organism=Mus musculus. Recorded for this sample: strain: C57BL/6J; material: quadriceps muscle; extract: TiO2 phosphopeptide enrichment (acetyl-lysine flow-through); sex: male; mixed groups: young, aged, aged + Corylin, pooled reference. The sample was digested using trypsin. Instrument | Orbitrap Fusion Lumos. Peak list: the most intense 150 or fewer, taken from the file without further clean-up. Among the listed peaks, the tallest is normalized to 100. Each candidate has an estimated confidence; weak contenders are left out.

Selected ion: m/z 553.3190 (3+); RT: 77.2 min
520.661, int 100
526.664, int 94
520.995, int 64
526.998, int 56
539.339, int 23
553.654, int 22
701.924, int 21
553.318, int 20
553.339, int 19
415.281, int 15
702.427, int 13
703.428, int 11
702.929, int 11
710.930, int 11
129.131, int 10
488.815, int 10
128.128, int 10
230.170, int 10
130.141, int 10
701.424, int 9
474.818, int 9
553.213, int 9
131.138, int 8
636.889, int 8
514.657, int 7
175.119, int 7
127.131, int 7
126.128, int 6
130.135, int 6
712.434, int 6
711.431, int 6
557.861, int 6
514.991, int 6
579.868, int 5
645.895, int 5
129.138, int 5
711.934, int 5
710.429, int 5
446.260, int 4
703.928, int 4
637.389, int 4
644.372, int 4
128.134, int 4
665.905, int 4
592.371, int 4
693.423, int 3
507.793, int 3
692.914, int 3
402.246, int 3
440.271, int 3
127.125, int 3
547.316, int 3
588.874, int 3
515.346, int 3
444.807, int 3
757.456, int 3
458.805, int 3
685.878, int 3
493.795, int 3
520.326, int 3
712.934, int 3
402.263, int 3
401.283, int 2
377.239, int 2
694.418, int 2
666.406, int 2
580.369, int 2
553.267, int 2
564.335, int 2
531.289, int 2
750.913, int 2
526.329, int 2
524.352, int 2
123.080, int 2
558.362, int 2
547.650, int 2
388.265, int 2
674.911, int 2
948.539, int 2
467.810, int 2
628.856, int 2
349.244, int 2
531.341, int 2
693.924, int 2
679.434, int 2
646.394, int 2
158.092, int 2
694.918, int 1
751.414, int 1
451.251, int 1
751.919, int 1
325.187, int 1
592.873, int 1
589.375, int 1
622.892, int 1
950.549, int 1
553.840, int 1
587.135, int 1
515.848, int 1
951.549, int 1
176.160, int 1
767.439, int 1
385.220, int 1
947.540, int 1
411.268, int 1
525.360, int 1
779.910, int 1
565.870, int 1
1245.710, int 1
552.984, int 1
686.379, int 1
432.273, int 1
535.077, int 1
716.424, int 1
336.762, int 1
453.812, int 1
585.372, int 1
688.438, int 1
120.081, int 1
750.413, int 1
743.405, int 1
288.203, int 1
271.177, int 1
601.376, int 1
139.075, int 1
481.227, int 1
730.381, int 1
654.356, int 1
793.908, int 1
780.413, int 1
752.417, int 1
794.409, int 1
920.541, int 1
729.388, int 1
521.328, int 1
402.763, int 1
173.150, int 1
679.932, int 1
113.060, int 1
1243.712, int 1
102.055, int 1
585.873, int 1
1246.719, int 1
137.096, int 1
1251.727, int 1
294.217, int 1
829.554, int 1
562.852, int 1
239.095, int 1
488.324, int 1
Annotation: 175.119 y1 +R, 288.203 y2 +L, 402.246 y3 +N, 531.289 y4 +E, 644.372 y5 +L, 757.456 y6 +I, 557.861 y7(2+) +K(tmt), 377.239 b1 +(tmt)-F, 451.251 b3(2+) +S(ph)K(tmt), 507.793 b4(2+) +I, 564.335 b5(2+) +L, 628.856 b6(2+) +E, 685.878 b7(2+) +N, 158.092 y1-NH3, 271.177 y2-NH3, 385.220 y3-NH3, 592.371 y8-H3PO4(2+), 446.260 b2-H3PO4, 402.263 b3-H3PO4(2+), 458.805 b4-H3PO4(2+), 515.346 b5-H3PO4(2+), 579.868 b6-H3PO4(2+), 636.889 b7-H3PO4(2+), 349.244 a1, 520.661 precursor-H3PO4(3+), 547.316 precursor-H2O(3+), 553.318 precursor(3+), 102.055 Imm-E, 120.081 Imm-F, 230.170 cleaved tag, 126.128 reporter ion, 127.125 reporter ion, 127.131 reporter ion, 128.128 reporter ion, 128.134 reporter ion, 129.131 reporter ion, 129.138 reporter ion, 130.135 reporter ion, 130.141 reporter ion, 131.138 reporter ion, 402.763 b3-H3PO4(2+) isotope, 515.848 b5-H3PO4(2+) isotope, 520.995 precursor-H3PO4(3+) isotope, 521.328 precursor-H3PO4(3+) 2nd isotope, 547.650 precursor-H2O(3+) isotope, 553.654 precursor(3+) isotope, 558.362 y7(2+) isotope, 580.369 b6-H3PO4(2+) isotope, 592.873 y8-H3PO4(2+) isotope, 637.389 b7-H3PO4(2+) isotope, 686.379 b7(2+) isotope
What it could be:
  (tmt)-FS(ph)K(tmt)ILENLR, probability 99%
Formula: C67[13C]8H127N16[15N]2O21P; Theoretical neutral mass: 1656.9370 Da; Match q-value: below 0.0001; Precursor neutral mass: 1656.935 Da; Order not shown by the fragments: none